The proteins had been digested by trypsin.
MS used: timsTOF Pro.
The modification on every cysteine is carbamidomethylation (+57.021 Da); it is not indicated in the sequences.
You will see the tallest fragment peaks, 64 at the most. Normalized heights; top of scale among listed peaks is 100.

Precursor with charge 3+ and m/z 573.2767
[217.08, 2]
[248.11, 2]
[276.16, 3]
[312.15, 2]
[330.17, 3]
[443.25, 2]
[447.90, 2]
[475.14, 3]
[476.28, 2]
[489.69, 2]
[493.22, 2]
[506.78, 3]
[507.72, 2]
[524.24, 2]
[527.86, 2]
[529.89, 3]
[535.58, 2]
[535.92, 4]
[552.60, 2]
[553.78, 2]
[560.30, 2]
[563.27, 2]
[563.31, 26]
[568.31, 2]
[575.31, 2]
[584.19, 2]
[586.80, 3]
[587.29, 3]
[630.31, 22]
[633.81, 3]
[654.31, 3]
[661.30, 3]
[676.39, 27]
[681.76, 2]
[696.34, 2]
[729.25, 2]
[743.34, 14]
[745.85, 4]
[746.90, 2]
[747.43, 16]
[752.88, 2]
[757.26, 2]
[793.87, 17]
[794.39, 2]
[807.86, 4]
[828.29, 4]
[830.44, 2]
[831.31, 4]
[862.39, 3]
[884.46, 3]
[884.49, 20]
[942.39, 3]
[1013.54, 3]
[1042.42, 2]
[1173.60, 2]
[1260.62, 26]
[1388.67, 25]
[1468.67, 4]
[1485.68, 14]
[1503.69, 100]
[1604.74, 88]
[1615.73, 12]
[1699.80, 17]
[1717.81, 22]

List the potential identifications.
1. LTDESCQHAISSITR | 0.99

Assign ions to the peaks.
217.08  int(TD)
276.16  y2
312.15  b3-H2O
330.17  b3
476.28  y4
506.78  y9²⁺
535.58  y14³⁺
563.31  y5
586.80  y10²⁺
587.29  y10²⁺ iso1
630.31  y11²⁺
676.39  y6
743.34  y13-H2O²⁺
747.43  y7
793.87  y14-H2O²⁺
884.49  y8
1042.42  b9
1388.67  y12
1485.68  y13-H2O
1503.69  y13
1604.74  y14
1717.81  p